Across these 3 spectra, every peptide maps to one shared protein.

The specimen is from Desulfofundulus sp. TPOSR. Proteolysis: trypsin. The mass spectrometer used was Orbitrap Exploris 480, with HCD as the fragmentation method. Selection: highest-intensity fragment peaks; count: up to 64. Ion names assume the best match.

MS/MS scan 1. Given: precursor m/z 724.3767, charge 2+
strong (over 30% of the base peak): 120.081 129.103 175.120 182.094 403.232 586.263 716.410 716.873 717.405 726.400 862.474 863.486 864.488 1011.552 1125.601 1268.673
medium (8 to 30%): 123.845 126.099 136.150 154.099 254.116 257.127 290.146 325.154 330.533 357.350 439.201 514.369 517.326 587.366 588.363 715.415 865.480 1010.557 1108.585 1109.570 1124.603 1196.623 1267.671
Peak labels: 175.120 -> y1 +R, 290.146 -> y2 +D, 403.232 -> y3 +L, 587.366 -> y5 +AL, 715.415 -> y6 +Q, 862.474 -> y7 +F, 254.116 -> b3 +[Gln->pyro-Glu]-QAA, 325.154 -> b4 +A, 439.201 -> b5 +N, 586.263 -> b6 +F, 257.127 -> internal AAN, 120.081 -> imm. F
Best hit: [Gln->pyro-Glu]-QAAANFFQALLDR
Reliability: firm, 99%

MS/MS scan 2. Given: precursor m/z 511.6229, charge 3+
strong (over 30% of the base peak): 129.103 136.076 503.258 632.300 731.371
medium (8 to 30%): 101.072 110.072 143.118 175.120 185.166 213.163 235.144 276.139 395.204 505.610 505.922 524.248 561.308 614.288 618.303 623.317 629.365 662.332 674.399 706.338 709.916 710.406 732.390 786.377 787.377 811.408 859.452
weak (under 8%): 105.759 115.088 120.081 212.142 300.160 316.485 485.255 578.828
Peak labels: 175.120 -> y1 +R, 503.258 -> y5, 632.300 -> y6 +E, 731.371 -> y7 +V, 859.452 -> y8 +K, 629.365 -> y12^2, 276.139 -> b2 +M[Oxidation]K, 561.308 -> b5 +TAL, 674.399 -> b6 +L, 485.255 -> y5-H2O, 614.288 -> y6-H2O, 212.142 -> b2-CH4SO, 505.610 -> prec-H2O^3
Best hit: M[Oxidation]KTALLKVESGSPR
Reliability: firm, 99%

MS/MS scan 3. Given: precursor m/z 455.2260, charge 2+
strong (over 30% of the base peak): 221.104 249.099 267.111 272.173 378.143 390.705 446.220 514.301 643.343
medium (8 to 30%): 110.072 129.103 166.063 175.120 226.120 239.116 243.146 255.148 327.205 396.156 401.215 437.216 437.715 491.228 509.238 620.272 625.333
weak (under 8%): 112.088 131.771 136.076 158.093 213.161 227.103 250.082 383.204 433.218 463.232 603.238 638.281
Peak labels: 175.120 -> y1 +R, 272.173 -> y2 +P, 401.215 -> y3 +E, 514.301 -> y4 +L, 643.343 -> y5 +E, 390.705 -> y6^2 +H, 267.111 -> b2 +EH, 396.156 -> b3 +E, 509.238 -> b4 +L, 638.281 -> b5 +E, 158.093 -> y1-NH3, 255.148 -> y2-NH3, 383.204 -> y3-H2O, 625.333 -> y5-H2O, 249.099 -> b2-H2O, 378.143 -> b3-H2O, 491.228 -> b4-H2O, 620.272 -> b5-H2O, 239.116 -> a2, 446.220 -> prec-H2O^2, 227.103 -> internal EP, 110.072 -> imm. H, 112.088 -> imm. R-NH3
Best hit: EHELEPR
Reliability: firm, 99%

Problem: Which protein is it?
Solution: Formate dehydrogenase subunit beta (SAMN02745219_00997, A0A1M6DTW8, Desulfofundulus thermosubterraneus).

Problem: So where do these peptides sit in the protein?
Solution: MKTALLKVESGSPR (1-14), QAAANFFQALLDR (15-27), EHELEPR (369-375).

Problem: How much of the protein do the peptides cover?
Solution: covered=34; length=375 residues; coverage=9%